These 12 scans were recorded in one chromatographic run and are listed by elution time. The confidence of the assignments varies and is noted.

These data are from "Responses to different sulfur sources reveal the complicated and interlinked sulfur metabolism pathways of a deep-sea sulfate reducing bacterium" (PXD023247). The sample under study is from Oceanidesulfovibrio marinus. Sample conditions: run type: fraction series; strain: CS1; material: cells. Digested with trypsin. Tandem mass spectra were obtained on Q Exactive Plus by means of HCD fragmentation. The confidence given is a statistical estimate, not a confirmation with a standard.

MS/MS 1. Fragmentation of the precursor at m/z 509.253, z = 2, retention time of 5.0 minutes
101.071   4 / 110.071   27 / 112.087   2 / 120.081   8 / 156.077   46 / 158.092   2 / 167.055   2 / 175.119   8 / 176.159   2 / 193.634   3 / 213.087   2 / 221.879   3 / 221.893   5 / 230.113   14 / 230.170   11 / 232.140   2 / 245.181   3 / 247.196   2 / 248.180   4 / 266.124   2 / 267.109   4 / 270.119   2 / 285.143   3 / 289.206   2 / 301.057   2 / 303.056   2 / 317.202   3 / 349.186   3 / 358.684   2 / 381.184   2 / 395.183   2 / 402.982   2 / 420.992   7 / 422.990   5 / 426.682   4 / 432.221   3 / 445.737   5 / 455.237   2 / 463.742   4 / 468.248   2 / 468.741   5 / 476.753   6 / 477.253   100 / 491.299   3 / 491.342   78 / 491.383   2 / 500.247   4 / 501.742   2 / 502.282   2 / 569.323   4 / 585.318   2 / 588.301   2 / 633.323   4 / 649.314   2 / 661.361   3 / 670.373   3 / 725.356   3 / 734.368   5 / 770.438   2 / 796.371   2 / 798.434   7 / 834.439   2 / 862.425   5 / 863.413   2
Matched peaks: none
Peptide matches: no confident match

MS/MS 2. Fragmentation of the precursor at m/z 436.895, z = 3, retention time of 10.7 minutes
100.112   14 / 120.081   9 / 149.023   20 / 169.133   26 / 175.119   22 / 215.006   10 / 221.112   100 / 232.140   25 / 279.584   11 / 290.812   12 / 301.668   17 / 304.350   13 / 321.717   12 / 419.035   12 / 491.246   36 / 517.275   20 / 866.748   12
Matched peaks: none
Peptide matches: not identified

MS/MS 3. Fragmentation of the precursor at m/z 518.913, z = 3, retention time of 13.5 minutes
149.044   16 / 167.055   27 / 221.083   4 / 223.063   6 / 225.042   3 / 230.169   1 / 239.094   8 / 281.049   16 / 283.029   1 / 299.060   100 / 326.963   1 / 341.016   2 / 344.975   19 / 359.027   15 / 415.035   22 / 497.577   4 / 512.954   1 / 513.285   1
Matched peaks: parent-64^3 = 497.577, cleaved tag = 230.169
Peptide matches:
#1 (+229.16)-M(+15.99)DRYENYYR, probability 60%

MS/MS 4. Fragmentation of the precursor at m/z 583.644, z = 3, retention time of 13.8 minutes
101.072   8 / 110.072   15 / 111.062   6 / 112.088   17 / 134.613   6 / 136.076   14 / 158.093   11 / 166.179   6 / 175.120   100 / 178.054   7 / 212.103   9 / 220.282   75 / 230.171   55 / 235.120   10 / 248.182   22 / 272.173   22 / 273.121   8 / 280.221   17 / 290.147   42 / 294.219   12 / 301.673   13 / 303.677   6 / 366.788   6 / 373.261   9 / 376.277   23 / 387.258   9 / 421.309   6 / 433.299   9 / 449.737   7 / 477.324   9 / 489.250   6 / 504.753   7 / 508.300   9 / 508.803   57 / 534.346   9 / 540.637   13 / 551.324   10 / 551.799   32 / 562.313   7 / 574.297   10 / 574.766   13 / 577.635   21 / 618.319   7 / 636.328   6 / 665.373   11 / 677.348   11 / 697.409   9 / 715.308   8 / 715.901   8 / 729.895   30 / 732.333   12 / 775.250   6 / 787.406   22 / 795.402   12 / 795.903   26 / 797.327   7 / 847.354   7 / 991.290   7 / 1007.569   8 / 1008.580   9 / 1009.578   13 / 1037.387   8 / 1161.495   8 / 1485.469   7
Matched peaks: none
Peptide matches: no peptide assigned

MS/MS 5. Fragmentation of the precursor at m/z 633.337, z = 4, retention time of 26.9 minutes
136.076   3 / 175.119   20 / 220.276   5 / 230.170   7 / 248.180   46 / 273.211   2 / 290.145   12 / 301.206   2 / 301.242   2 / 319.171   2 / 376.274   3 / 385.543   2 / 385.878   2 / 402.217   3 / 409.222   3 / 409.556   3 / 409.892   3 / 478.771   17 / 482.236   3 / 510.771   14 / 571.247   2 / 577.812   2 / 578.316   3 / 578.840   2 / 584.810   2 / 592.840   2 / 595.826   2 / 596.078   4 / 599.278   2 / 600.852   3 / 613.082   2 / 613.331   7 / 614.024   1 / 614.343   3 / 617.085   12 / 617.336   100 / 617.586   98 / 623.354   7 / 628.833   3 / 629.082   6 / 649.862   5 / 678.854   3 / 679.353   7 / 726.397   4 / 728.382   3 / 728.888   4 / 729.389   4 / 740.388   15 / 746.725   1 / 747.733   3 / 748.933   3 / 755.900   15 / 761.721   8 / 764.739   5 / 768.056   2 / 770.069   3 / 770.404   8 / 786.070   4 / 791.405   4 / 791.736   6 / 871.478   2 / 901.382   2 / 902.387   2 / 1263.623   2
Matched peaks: none
Peptide matches: no confident match

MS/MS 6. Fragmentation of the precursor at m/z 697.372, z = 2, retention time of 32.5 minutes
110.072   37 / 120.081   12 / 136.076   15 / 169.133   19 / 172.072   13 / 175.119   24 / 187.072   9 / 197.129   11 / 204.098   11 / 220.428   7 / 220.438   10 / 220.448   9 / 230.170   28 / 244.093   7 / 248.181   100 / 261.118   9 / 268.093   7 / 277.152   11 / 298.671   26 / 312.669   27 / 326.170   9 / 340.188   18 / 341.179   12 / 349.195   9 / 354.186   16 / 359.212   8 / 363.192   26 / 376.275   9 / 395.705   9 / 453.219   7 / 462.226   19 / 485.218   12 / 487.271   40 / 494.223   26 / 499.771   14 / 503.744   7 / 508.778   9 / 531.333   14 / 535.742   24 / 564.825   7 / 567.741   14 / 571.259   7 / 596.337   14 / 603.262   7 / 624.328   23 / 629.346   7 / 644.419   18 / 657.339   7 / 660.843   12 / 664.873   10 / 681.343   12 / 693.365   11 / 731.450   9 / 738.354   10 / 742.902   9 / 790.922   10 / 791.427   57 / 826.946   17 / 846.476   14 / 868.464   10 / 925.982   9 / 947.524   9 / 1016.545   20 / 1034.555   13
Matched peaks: y2 = 204.098, y3 = 261.118, b3 = 531.333, b4 = 644.419, b5 = 731.450, b6 = 846.476, b7 = 947.524, b8 = 1034.555, y2-17 = 187.072, y3-17 = 244.093, b8-18 = 1016.545, cleaved tag = 230.170
Peptide matches:
#1 (+229.16)-SITISDTSVGNA, probability 90%
Calculated mass: 1392.7299 Da; Share of listed intensity explained: 16%; Order not shown by the fragments: S1-T3, N11-A12

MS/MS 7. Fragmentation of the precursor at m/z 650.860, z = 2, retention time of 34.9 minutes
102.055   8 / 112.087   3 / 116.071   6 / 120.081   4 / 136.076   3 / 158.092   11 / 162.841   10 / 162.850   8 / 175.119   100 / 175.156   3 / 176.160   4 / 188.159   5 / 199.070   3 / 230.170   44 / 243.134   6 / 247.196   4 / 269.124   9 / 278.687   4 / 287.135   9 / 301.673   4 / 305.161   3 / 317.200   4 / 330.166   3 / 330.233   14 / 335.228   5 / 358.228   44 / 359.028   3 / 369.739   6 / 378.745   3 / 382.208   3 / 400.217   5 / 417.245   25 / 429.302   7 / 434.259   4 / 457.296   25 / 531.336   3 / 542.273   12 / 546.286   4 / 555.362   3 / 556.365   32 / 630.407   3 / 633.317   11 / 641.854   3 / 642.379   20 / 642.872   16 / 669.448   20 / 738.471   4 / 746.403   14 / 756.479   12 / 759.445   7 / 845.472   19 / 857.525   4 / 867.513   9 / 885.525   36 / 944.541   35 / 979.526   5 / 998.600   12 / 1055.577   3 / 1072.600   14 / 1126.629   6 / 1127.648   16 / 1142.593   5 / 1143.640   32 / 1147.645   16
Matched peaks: y1 = 175.119, y4 = 542.273, b1 = 317.200, b3 = 531.336, b4 = 630.407, b5 = 759.445, b7 = 979.526, y1-17 = 158.092, y2-17 = 305.161, parent-18^2 = 641.854, Imm-E = 102.055, Imm-R-17 = 112.087, Imm-F = 120.081, Imm-Y = 136.076, cleaved tag = 230.170
Peptide matches:
#1 (+229.16)-STLVEYGFR, probability 75%
Likely also present: (+229.16)-QVVLSELER [z=2] - y3 = 417.245, b2 = 457.296, y4 = 546.286, b3 = 556.365, y5 = 633.317, b4 = 669.448, y6 = 746.403, b5 = 756.479, y7 = 845.472, b6 = 885.525, y8 = 944.541, b8 = 1127.648

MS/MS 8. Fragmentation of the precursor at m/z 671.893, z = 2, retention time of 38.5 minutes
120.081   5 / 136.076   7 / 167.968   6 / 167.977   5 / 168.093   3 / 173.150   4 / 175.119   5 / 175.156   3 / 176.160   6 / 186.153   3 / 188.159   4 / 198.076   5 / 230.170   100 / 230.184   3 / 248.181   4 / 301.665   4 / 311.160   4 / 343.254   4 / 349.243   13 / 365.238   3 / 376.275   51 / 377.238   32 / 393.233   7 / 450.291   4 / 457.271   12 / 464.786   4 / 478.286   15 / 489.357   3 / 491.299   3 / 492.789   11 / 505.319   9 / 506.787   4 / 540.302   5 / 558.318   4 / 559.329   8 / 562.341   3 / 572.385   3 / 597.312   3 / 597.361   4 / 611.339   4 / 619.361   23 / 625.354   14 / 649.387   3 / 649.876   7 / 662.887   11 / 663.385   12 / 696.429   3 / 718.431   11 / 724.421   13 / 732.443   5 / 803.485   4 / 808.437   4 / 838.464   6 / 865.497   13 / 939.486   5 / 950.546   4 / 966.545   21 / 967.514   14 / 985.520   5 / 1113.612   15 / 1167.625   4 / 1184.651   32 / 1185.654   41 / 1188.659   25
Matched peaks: y1 = 376.275, y2 = 505.319, y3 = 619.361, y4 = 718.431, y5 = 865.497, y6 = 966.545, b1 = 377.238, b2 = 478.286, b3 = 625.354, b4 = 724.421, b5 = 838.464, b6 = 967.514, a1 = 349.243, a2 = 450.291, a3 = 597.361, a4 = 696.429, parent-18^2 = 662.887, parent-17^2 = 663.385, Imm-F = 120.081, cleaved tag = 230.170
Peptide matches:
#1 (+229.16)-FTFVNEK(+229.16), probability 90%
Calculated mass: 1341.7698 Da; Share of listed intensity explained: 55%; Order not shown by the fragments: none

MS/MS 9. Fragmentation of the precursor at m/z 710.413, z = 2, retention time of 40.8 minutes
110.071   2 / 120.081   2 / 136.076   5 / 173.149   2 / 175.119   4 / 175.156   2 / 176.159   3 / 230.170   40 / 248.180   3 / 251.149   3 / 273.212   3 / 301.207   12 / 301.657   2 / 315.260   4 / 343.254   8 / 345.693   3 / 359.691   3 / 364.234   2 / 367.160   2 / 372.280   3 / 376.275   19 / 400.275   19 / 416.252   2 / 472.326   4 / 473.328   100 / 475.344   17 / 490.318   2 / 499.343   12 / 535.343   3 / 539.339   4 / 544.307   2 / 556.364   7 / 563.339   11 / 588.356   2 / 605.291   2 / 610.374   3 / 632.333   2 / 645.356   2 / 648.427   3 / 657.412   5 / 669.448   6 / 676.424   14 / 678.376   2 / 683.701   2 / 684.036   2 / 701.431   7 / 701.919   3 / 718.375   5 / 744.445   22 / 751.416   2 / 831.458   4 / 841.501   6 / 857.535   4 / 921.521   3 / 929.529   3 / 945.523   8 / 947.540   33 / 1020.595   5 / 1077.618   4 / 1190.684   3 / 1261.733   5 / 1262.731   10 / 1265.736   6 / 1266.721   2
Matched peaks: y1 = 376.275, y2 = 490.318, b1 = 416.252, b2 = 544.307, b3 = 645.356, cleaved tag = 230.170
Peptide matches:
#1 (+229.16)-WQTVWNK(+229.16), probability 40%
Likely also present: (+229.16)-LGYLPGDVK(+229.16) [z=2] - b2 = 400.275, y2 = 475.344, b3 = 563.339, b4 = 676.424, y5 = 744.445, b7 = 945.523, y7 = 1020.595, y8 = 1077.618

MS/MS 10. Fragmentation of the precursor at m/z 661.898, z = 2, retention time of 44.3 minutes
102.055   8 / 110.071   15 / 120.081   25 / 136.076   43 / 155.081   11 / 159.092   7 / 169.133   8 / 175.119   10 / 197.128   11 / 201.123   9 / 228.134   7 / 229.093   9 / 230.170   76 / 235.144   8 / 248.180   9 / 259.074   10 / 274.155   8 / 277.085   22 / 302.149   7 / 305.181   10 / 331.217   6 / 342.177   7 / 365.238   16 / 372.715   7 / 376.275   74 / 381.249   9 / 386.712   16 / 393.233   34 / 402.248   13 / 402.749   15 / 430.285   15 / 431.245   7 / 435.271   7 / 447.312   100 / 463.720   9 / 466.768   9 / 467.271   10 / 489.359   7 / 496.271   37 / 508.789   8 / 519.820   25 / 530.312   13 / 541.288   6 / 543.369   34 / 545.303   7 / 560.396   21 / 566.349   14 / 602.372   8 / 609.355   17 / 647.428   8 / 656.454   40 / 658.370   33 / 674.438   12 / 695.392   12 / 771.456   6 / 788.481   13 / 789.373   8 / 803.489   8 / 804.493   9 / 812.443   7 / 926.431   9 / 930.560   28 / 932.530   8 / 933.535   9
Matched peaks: y1 = 376.275, y2 = 489.359, y3 = 560.396, y4 = 647.428, y6 = 930.560, b1 = 393.233, y3-17 = 543.369, a1 = 365.238, Imm-Y = 136.076, Imm-W = 159.092, cleaved tag = 230.170
Peptide matches:
#1 (+229.16)-YPWSALK(+229.16), probability 70%
Likely also present: (+229.16)-TVILM(+15.99)EM(+15.99)INNIAK(+229.16) [z=3] - b2 = 430.285, y2 = 447.312, b4 = 656.454, y4 = 674.438, y5 = 788.481, b5 = 803.489, b6 = 932.530

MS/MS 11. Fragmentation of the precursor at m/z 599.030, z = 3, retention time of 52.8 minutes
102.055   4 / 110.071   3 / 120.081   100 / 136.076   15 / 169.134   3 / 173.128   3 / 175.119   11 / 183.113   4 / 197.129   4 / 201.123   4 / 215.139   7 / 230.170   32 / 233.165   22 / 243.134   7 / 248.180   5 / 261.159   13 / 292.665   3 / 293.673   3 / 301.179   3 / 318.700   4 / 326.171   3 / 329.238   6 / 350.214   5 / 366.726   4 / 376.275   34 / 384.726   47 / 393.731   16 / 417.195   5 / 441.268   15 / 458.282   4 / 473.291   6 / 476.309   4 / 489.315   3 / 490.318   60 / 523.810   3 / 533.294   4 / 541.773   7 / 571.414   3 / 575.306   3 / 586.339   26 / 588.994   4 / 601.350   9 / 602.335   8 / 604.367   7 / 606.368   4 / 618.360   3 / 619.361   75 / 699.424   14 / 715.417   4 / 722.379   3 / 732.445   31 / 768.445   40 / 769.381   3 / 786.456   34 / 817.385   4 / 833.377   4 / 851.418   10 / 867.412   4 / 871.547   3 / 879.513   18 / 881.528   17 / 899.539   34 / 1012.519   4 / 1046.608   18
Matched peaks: none
Peptide matches: no confident match

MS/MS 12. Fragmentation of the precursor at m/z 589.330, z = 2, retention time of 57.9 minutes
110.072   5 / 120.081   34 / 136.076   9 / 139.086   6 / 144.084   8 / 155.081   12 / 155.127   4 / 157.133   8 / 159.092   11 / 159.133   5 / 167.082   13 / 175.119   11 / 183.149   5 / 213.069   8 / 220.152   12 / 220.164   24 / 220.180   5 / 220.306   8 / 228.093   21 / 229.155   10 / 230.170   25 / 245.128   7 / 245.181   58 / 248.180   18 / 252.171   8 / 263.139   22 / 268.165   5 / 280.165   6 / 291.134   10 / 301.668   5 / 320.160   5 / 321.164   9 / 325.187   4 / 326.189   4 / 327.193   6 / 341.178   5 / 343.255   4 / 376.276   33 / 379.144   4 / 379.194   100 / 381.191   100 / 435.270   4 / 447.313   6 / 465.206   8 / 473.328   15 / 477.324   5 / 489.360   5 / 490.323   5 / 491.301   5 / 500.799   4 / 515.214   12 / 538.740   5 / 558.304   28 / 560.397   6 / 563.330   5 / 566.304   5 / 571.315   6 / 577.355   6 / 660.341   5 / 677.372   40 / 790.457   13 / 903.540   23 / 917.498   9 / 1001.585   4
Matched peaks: none
Peptide matches: unidentified